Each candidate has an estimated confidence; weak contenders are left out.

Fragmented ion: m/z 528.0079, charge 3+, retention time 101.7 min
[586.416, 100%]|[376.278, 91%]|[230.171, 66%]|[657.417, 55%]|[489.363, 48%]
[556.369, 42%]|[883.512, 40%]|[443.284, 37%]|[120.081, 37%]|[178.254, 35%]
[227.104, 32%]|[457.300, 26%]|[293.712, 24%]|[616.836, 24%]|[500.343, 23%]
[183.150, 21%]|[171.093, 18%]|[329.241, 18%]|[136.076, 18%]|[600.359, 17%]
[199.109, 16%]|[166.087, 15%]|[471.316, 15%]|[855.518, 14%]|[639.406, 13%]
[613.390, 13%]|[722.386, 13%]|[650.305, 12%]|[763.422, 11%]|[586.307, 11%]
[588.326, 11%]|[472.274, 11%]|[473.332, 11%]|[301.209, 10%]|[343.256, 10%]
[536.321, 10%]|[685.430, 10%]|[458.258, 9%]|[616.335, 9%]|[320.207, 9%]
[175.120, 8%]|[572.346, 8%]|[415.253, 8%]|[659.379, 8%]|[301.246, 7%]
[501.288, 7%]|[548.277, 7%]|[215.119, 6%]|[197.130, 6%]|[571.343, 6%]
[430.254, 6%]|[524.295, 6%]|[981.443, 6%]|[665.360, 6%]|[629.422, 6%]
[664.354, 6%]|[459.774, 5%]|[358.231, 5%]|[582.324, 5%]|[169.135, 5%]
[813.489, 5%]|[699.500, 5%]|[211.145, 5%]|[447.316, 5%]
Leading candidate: (+229.16)-VNLTPEIPLK(+229.16), probability 99%
PTMs: a TMT 6/10/11-plex tag on the N-terminus and a TMT 6/10/11-plex tag on K10; Theoretical neutral mass: 1580.9907 Da; Precursor mass error: +7.0 ppm; Share of listed intensity explained: 56%; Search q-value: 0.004; Protein: Secretion protein HlyD family protein (Dhaf_2115, B8FS13); Observed mass: 1581.002 Da; Order not shown by the fragments: P5-E6
Ion assignments:
[586.416, 100%] "y3"|[376.278, 91%] "y1"|[230.171, 66%] "intact tag"|[657.417, 55%] "b4"|[489.363, 48%] "y2"
[556.369, 42%] "b3"|[883.512, 40%] "b6"|[443.284, 37%] "b2"|[120.081, 37%] "unknown"|[178.254, 35%] "unknown"
[227.104, 32%] "internal-PE"|[457.300, 26%] "unknown"|[293.712, 24%] "y3++"|[616.836, 24%] "unknown"|[500.343, 23%] "unknown"
[183.150, 21%] "internal-IP-CO"|[171.093, 18%] "unknown"|[329.241, 18%] "b1"|[136.076, 18%] "unknown"|[600.359, 17%] "unknown"
[199.109, 16%] "internal-TP"|[166.087, 15%] "unknown"|[471.316, 15%] "unknown"|[855.518, 14%] "a6"|[639.406, 13%] "b4-H2O"
[613.390, 13%] "unknown"|[722.386, 13%] "unknown"|[650.305, 12%] "unknown"|[763.422, 11%] "unknown"|[586.307, 11%] "unknown"
[588.326, 11%] "unknown"|[472.274, 11%] "unknown"|[473.332, 11%] "unknown"|[301.209, 10%] "unknown"|[343.256, 10%] "unknown"
[536.321, 10%] "unknown"|[685.430, 10%] "unknown"|[458.258, 9%] "unknown"|[616.335, 9%] "unknown"|[320.207, 9%] "unknown"
[175.120, 8%] "unknown"|[572.346, 8%] "unknown"|[415.253, 8%] "unknown"|[659.379, 8%] "unknown"|[301.246, 7%] "a1"
[501.288, 7%] "unknown"|[548.277, 7%] "unknown"|[215.119, 6%] "unknown"|[197.130, 6%] "unknown"|[571.343, 6%] "unknown"
[430.254, 6%] "unknown"|[524.295, 6%] "unknown"|[981.443, 6%] "unknown"|[665.360, 6%] "unknown"|[629.422, 6%] "a4"
[664.354, 6%] "unknown"|[459.774, 5%] "unknown"|[358.231, 5%] "unknown"|[582.324, 5%] "unknown"|[169.135, 5%] "unknown"
[813.489, 5%] "unknown"|[699.500, 5%] "y4"|[211.145, 5%] "internal-IP"|[447.316, 5%] "unknown"

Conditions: Sample origin: Desulfitobacterium hafniense DCB-2. The sample: strain: DCB-2; material: cells; extract: OFF-Gel peptide fraction; fraction: 07. Proteolytic enzyme: trypsin. The fragmentation method was HCD, and the measurements were made on Orbitrap Fusion Lumos.